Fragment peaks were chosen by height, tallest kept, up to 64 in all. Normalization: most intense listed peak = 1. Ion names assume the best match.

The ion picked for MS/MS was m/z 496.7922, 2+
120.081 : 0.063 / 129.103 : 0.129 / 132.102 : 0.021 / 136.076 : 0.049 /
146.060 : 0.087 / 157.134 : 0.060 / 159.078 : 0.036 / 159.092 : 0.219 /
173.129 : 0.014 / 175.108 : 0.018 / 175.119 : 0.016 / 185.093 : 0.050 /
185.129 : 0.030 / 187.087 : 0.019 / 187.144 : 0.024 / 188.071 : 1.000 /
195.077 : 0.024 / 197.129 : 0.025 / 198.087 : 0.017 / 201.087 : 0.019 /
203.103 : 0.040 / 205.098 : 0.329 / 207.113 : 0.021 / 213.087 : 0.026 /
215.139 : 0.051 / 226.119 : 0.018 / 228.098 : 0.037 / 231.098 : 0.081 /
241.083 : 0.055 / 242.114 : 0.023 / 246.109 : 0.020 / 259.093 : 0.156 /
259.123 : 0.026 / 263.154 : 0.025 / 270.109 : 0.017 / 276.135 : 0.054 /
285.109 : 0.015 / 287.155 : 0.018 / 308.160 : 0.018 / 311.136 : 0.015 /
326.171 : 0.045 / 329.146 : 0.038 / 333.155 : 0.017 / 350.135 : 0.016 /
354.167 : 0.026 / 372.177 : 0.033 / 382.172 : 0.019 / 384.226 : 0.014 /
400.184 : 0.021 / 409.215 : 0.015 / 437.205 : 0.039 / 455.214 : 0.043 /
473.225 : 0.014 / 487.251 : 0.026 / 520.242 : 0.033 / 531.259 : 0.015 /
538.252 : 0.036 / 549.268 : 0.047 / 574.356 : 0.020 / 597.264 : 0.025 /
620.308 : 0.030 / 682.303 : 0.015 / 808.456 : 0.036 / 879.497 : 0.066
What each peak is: Imm-F (120.08) | y1 (132.10) | a2 (157.13) | b2 (185.13) | y5 (574.36) | y7 (808.46) | y8 (879.50)
Possible identities:
1. IASFDKAKL	0.50
2. LASFKVTNI	0.25
3. LASQYGLKI	0.10
Observed mass: 991.570 Da

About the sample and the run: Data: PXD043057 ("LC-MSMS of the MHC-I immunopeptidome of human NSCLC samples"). Sampled organism(s): Homo sapiens. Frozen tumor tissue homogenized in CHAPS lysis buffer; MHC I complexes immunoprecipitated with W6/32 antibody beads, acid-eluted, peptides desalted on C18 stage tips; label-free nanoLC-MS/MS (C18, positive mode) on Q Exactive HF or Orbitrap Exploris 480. Experimental condition: material: lung tumor tissue; clinical group: non-small cell lung carcinoma; extract: MHC class I immunoprecipitation (W6/32), eluted peptides. Prep note: protease digestion skipped.